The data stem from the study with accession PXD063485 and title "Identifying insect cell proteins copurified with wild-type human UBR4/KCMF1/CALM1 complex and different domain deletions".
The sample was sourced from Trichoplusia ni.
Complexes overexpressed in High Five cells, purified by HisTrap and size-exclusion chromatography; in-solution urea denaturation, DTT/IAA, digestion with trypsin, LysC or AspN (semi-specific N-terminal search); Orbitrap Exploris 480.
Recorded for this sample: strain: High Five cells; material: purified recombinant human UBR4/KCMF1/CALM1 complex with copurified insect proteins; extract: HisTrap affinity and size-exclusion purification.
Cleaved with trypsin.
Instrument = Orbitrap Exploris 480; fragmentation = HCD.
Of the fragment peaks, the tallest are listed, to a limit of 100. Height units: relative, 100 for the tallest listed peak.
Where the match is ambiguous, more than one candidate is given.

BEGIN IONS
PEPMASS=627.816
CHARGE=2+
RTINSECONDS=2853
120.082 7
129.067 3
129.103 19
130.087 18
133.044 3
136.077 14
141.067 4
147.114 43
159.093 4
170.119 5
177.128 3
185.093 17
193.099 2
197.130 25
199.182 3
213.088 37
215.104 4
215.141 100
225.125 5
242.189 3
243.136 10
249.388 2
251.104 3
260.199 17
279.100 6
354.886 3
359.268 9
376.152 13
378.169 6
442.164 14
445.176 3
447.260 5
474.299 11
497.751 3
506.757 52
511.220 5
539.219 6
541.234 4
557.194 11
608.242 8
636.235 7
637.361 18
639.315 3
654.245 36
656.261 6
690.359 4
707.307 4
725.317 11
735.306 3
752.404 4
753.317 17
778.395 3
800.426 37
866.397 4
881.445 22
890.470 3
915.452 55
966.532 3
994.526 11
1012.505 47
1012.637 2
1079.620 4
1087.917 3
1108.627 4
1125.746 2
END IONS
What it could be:
  ELPDYYDVIK	0.99
Molecular formula: C59H87N11O19
Explained intensity: 77%
Bond coverage: 8 of 9
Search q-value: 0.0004
Neutral mass: 1253.617 Da
Order taken from the database: E1-L2
Fragment assignments: 147.114 (y1) | 260.199 (y2) | 359.268 (y3) | 474.299 (y4) | 637.361 (y5) | 800.426 (y6) | 915.452 (y7) | 1012.505 (y8) | 506.757 (y8(2+)) | 243.136 (b2) | 129.103 (y1-H2O) | 130.087 (y1-NH3) | 242.189 (y2-H2O) | 497.751 (y8-H2O(2+)) | 225.125 (b2-H2O) | 215.141 (a2) | 185.093 (int PD-CO) | 213.088 (int PD) | 215.104 (int DV) | 251.104 (int DY-CO) | 279.100 (int DY) | 376.152 (int PDY) | 378.169 (int YDV) | 442.164 (int DYY) | 539.219 (int PDYY) | 541.234 (int YYDV) | 557.194 (int DYYD) | 654.245 (int PDYYD) | 753.317 (int PDYYDV) | 136.077 (imm Y)